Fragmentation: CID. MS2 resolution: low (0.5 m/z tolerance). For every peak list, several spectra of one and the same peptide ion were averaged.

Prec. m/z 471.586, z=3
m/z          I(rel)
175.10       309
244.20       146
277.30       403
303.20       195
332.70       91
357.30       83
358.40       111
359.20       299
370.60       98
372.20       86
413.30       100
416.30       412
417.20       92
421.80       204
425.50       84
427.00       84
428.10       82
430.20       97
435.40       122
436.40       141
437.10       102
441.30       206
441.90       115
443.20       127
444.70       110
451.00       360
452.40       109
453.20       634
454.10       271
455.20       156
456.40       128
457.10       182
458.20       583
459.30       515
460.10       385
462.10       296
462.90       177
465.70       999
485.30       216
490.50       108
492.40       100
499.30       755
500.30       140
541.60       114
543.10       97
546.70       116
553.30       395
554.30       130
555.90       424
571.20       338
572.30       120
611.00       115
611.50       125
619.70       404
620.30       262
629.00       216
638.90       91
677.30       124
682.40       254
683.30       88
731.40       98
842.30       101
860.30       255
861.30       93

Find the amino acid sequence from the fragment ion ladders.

Precursor record: m/z 471.586 | charge 3+ | neutral mass 1411.736 Da.

y series | from C-terminus | start H2O + H+ (19.018):
y1 175.10: +156.08 = R
y2 303.20: +128.10 = K/Q
y3 416.30: +113.10 = L/I
y4 553.30: +137.00 = H
y5 682.40: +129.10 = E
Whole peptide (MH+) minus the last y ion: 730.34 = an open gap

In the b series, reading runs from the N-terminus and begins at a proton (1.007):
b ion 458.20: +457.19 = an open gap
b ion 571.20: +113.00 = L/I
b ion 731.40: +160.20 = tentatively C + G, order unknown
b ion 860.30: +128.90 = E

So far the sequence reads (457.19 Da)L(160.20 Da)EHL(K/Q)R, with masses in place of the unread parts. L is written for L/I.

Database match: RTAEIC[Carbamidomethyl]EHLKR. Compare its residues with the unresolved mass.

RTAE accounts for the 457.19 gap (calc. 457.228).
C[Carbamidomethyl] accounts for the 160.20 gap (calc. 160.031).
Peptide mass: 1411.735 Da (calculated).

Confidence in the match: 99%
What each peak is: 175.10 (y1); 303.20 (y2); 416.30 (y3); 553.30 (y4); 682.40 (y5); 629.00 (y10^2); 458.20 (b4); 571.20 (b5); 731.40 (b6); 860.30 (b7); 499.30 (b8^2); 555.90 (b9^2); 619.70 (b10^2); 357.30 (b6-H2O^2); 277.30 (y4^2 or b5-H2O^2); 421.80 (y6^2 or b7-H2O^2); 465.70 (precursor-H2O^3); 417.20 (y3+i); 554.30 (y4+i); 572.30 (b5+i); 683.30 (y5+i); 861.30 (b7+i)